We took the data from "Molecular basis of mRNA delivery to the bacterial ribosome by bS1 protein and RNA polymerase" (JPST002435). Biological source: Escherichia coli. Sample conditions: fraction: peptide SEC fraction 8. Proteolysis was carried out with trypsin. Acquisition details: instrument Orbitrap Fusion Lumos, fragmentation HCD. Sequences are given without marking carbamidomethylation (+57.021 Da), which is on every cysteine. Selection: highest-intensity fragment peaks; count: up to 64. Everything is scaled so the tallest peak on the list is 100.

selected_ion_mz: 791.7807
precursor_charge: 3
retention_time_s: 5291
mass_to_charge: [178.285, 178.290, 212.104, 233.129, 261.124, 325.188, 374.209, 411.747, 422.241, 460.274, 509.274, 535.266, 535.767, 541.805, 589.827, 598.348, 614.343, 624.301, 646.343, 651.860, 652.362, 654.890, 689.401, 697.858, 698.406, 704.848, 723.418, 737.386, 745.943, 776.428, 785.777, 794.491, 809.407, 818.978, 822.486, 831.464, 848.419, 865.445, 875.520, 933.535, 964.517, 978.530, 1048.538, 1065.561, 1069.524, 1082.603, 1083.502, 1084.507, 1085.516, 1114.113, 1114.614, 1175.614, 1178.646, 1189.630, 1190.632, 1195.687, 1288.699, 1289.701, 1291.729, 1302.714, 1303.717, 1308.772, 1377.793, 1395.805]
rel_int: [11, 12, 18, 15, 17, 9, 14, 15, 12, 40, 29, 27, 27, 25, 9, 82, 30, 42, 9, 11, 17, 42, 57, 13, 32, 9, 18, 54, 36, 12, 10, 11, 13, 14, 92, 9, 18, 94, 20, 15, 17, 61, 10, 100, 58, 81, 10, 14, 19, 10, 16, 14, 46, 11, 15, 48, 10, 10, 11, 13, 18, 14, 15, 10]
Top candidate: unassigned
Measured neutral mass: 2372.320 Da